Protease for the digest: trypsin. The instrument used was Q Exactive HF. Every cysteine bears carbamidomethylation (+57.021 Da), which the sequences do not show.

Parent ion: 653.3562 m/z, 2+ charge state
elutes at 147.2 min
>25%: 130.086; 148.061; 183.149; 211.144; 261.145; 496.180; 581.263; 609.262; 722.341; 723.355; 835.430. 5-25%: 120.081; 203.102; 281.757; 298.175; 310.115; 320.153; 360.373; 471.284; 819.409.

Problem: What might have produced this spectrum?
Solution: GDHADLIIPIIE, very high

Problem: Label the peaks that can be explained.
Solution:
y(1) +E	148.061
y(2) +I	261.145
y(4) +PI	471.284
b(3) +GDH	310.115
b(5) +AD	496.180
b(6) +L	609.262
b(7) +I	722.341
b(8) +I	835.430
internal IP-CO	183.149
internal IP	211.144

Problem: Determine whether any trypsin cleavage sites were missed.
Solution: Zero missed sites.